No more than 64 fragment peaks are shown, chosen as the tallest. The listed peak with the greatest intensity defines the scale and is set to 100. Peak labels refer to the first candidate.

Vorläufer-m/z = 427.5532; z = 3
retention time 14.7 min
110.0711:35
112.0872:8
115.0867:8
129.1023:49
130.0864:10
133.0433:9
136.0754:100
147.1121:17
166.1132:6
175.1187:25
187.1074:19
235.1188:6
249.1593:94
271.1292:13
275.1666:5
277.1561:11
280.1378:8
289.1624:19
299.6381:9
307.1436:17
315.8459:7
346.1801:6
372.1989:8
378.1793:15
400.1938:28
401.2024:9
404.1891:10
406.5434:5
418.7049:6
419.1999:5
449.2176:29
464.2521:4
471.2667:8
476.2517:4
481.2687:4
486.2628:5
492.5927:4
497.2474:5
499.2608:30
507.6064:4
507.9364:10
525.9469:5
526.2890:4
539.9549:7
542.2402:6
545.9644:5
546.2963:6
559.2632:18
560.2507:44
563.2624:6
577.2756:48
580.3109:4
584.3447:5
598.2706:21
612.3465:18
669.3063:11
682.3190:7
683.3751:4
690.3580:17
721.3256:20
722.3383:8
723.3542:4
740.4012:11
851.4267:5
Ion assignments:
- 175.12: y1
- 289.16: y2
- 404.19: y3
- 271.13: y4 2+
- 598.27: y5
- 299.64: y5 2+
- 669.31: y6
- 400.19: b4
- 499.26: b5
- 612.35: b6
- 683.38: b7
- 740.40: b8
- 372.20: a4
- 471.27: a5
- 110.07: immonium H
- 112.09: immonium R-NH3
Peptide matches:
  DRAGVLAGHDNR, probability 0.99
Modifications: none
Chemical formula: C51H85N21O18
Calculated mass: 1279.6381 Da
Error: -0.3 ppm
Cleavages seen: 8 of 11
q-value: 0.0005
Residues the ladder does not order: D1-G4

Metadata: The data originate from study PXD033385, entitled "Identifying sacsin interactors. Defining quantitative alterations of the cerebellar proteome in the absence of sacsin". Species in the dataset: Homo sapiens and Mus musculus. The sample: strain: C57BL/6; material: cerebellum; genotype: wild type; extract: whole tissue lysate (8 M urea); method: Orbitrap Exploris 480. Protein digestion was performed with trypsin. Fragmentation: HCD.